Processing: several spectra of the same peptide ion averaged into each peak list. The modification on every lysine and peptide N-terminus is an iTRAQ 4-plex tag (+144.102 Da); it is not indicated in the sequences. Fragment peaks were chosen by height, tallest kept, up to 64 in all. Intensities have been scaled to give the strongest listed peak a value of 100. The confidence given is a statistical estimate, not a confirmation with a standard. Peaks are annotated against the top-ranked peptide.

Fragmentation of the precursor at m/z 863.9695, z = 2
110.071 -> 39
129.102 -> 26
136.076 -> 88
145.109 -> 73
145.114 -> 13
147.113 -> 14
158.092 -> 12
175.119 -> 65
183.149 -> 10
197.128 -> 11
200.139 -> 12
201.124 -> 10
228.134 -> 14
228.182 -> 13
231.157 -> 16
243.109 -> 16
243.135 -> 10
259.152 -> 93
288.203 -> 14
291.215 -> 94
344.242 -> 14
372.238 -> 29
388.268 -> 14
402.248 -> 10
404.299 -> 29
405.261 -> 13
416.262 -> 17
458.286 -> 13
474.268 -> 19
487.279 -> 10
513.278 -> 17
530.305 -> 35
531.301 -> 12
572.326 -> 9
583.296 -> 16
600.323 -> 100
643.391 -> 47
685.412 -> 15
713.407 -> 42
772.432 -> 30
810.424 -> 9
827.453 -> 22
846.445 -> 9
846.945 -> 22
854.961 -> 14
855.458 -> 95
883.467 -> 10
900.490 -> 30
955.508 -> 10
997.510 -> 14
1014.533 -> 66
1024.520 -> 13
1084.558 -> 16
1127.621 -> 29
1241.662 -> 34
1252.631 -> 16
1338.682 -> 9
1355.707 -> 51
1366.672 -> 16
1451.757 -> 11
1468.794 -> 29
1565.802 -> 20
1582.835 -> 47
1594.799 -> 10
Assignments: 175.119 is y1, 288.203 is y2, 416.262 is y3, 530.305 is y4, 643.391 is y5, 772.432 is y6, 900.490 is y7, 1014.533 is y8, 1127.621 is y9, 1241.662 is y10, 1355.707 is y11, 1468.794 is y12, 259.152 is b1, 372.238 is b2, 600.323 is b4, 713.407 is b5, 827.453 is b6, 955.508 is b7, 1084.558 is b8, 158.092 is y1-NH3, 513.278 is y4-NH3, 883.467 is y7-NH3, 997.510 is y8-NH3, 1338.682 is y11-NH3, 1451.757 is y12-NH3, 583.296 is b4-NH3, 810.424 is b6-NH3, 231.157 is a1, 344.242 is a2, 458.286 is a3, 572.326 is a4, 685.412 is a5, 854.961 is precursor-H2O(2+), 855.458 is precursor-NH3(2+), 200.139 is int(LN-CO), 228.134 is int(LN), 243.109 is int(NQ), 243.135 is int(EL), 145.109 is intact tag, 531.301 is y4 M+1
Ranked matches:
* NLNNLNQELNQLR | 0.99
Modified residues: only the fixed ones | Molecular formula: C69[13C]3H123N24[15N]O24 | Explained intensity: 67%

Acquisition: The origin of the sample is Plasmodium falciparum. These are HCD spectra.